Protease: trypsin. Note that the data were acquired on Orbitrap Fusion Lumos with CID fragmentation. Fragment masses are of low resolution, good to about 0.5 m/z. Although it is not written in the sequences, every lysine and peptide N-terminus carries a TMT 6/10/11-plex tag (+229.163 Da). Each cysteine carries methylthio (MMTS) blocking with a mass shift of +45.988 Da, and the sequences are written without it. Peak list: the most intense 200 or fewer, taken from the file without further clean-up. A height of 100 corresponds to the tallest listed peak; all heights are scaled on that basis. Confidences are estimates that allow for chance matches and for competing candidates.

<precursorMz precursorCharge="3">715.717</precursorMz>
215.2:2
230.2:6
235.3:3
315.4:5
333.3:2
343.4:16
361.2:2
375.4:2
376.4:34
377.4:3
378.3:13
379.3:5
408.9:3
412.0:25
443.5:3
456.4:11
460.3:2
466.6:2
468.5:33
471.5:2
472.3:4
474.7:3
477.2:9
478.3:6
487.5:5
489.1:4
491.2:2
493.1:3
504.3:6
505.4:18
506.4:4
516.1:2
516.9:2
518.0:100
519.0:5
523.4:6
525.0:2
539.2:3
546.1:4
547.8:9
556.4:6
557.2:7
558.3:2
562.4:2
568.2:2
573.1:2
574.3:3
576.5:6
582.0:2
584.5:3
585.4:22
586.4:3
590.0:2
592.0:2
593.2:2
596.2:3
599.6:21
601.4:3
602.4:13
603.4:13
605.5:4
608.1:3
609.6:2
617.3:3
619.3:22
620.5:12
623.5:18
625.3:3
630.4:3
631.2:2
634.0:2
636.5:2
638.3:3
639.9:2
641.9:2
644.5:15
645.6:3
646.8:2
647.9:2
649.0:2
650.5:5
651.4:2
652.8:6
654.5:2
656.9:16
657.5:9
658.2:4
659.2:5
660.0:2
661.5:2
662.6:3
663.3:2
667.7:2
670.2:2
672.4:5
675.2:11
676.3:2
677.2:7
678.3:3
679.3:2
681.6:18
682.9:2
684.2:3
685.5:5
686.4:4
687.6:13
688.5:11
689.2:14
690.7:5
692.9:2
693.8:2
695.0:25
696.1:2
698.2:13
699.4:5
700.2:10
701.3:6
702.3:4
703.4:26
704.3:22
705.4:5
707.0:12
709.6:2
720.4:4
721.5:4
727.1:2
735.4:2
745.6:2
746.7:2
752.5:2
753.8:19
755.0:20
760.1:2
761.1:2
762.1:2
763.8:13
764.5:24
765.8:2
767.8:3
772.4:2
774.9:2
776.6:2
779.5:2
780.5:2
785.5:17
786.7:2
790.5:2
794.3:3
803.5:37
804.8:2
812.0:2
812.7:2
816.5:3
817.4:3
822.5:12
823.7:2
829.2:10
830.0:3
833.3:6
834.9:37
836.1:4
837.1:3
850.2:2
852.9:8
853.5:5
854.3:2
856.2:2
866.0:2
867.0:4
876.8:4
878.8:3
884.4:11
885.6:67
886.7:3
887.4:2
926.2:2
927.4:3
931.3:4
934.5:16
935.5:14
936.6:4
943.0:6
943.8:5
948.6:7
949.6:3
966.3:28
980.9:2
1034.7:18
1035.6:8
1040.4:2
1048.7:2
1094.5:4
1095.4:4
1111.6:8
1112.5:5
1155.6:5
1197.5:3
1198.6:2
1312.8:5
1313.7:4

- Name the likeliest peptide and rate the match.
  GAM[+15.9949]GIM[+15.9949]LVYDITNEK (99%)

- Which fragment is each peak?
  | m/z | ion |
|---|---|
| 376.4 | y1+ |
| 377.4 | y1+ M+1 |
| 468.5 | b7++ |
| 505.4 | y2+ or b3+ |
| 518.0 | b8++ |
| 562.4 | b4+ |
| 599.6 | b9++ |
| 602.4 | y3-NH3+ |
| 619.3 | y3+ |
| 620.5 | y3+ M+1 |
| 656.9 | b10++ |
| 755.0 | b12-H2O++ |
| 822.5 | b6+ |
| 885.6 | b14++ |
| 948.6 | y6+ |
| 949.6 | y6+ M+1 |
| 1034.7 | b8+ |
| 1035.6 | b8+ M+1 |
| 1111.6 | y7+ |
| 1112.5 | y7+ M+1 |
| 1312.8 | b10+ |
| 1313.7 | b10+ M+1 |

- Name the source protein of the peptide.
  Ras-related protein Rab-8A (RAB8A, P61006), residues 80 to 94 (shared; other genes: 1).

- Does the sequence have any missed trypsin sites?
  No site was missed.

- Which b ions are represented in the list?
  b4, b6, b7, b8, b9, b10 and b14.

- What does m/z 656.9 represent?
  That peak, m/z 656.9, is b10++: the first 10 residues (GAMGIMLVYD), charge 2+.